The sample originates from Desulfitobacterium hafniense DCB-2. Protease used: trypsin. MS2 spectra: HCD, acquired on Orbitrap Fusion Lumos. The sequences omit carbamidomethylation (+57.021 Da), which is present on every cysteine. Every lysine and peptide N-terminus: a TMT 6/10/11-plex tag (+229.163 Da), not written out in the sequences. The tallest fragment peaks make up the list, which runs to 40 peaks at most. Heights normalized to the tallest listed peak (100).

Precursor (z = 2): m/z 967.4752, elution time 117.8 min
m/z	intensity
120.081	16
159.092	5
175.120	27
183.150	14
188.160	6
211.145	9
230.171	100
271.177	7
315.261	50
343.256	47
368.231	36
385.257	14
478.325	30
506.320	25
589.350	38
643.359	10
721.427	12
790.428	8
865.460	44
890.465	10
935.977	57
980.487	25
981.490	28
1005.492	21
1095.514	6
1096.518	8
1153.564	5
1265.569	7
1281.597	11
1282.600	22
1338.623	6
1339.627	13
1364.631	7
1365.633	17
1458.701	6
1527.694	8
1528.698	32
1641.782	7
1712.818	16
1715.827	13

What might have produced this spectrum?
- IYM[+15.9949]WDDFEGFPLR (99%)

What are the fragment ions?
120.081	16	immonium F
159.092	5	immonium W
175.120	27	y1
183.150	14	int. PL-CO
188.160	6	n/a
211.145	9	int. PL
230.171	100	intact tag
271.177	7	y2-NH3
315.261	50	a1
343.256	47	b1
368.231	36	y3-NH3
385.257	14	y3
478.325	30	a2
506.320	25	b2
589.350	38	y5
643.359	10	n/a
721.427	12	n/a
790.428	8	n/a
865.460	44	y7
890.465	10	b5-CH4SO
935.977	57	n/a
980.487	25	y8
981.490	28	y8 M+1
1005.492	21	b6-CH4SO
1095.514	6	y9
1096.518	8	y9 M+1
1153.564	5	n/a
1265.569	7	n/a
1281.597	11	y10
1282.600	22	n/a
1338.623	6	b9-CH4SO
1339.627	13	n/a
1364.631	7	y11-CH4SO
1365.633	17	n/a
1458.701	6	n/a
1527.694	8	y12-CH4SO
1528.698	32	n/a
1641.782	7	n/a
1712.818	16	n/a
1715.827	13	n/a

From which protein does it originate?
NADH-quinone oxidoreductase subunit C (nuoC, B8FRK5), residues 130 to 142.

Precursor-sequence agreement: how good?
Error in ppm: +3.9 (calculated m/z 967.4714).

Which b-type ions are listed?
b1 and b2.

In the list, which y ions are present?
y1, y3, y5, y7, y8, y9 and y10.